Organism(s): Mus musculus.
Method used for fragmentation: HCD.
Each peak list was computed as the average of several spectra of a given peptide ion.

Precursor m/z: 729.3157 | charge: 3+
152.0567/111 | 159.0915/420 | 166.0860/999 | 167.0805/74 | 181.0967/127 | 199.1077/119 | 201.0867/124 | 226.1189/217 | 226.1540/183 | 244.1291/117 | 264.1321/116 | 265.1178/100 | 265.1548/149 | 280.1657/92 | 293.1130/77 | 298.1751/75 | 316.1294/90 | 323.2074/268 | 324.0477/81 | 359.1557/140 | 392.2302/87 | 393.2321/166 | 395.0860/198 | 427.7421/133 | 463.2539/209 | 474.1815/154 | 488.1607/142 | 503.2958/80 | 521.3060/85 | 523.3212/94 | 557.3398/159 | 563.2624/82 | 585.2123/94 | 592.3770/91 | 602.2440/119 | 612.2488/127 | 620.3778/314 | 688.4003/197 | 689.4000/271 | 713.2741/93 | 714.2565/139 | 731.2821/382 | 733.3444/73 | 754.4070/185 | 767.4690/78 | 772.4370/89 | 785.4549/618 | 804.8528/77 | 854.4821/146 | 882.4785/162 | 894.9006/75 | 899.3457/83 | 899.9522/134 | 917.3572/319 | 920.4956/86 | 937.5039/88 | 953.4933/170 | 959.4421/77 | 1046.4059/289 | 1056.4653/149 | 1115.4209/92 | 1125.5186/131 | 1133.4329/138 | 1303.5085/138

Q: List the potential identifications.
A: DKDDQEWESTS[+79.9663]PPKPTVF, 95%

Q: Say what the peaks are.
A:
ion	m/z
y1	166.0860
y7	785.4549
immonium W	159.0915
b6	731.2821
b7	917.3572
internal PPKPTV	620.3778
b8	1046.4059
internal PPK	323.2074
b2-H2O	226.1189
y4	463.2539
y6	688.4003
internal PK	226.1540
y7^2	393.2321
b4	474.1815
y2	265.1548
y8-H3PO4	854.4821
internal DDQE	488.1607
b3	359.1557
b6-NH3	714.2565
b9	1133.4329
b11-H3PO4	1303.5085
y8-H3PO4^2	427.7421
internal PT-H2O	181.0967
b5	602.2440
internal PT	199.1077
b2	244.1291
b5-NH3	585.2123
internal PKPTV	523.3212
b6-H2O	713.2741
b9-H2O	1115.4209
internal PTV-H2O	280.1657
internal EW	316.1294
internal PPKPT	521.3060
b7-H2O	899.3457
b5-NH3^2	293.1130
internal PTV	298.1751

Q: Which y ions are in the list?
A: y1, y2, y4, y6 and y7.

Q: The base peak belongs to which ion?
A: What appears at m/z 166.0860 is y1, namely the last residue (F), charge 1+.

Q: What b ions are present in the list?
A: b2, b3, b4, b5, b6, b7, b8 and b9.

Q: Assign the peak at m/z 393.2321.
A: The ion at m/z 393.2321 is y7^2, corresponding to the last 7 residues (PPKPTVF), charge 2+.